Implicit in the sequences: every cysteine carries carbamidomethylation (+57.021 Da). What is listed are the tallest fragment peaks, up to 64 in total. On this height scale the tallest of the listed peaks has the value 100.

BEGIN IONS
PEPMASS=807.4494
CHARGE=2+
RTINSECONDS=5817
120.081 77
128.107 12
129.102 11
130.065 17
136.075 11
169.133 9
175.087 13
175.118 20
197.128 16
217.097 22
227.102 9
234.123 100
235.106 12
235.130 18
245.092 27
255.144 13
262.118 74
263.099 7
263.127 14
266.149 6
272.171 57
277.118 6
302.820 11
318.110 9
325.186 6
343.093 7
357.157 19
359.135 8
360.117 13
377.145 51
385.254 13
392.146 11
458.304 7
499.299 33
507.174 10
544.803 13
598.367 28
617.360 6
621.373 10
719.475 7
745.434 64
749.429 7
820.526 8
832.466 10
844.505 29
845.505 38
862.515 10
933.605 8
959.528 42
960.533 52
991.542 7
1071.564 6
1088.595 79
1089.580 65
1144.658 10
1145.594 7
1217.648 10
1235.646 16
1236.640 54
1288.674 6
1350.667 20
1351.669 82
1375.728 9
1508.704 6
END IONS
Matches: not identified

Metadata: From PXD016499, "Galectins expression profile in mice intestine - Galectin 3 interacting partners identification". Sample: Mus musculus. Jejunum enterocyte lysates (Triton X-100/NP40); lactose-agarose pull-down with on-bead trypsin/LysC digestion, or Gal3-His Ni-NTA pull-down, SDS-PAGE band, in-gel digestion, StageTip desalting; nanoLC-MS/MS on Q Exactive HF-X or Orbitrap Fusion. Conditions of this sample: strain: C57BL/6; material: jejunum enterocytes. Enzymatic digestion was performed using trypsin. Fragmentation method: HCD.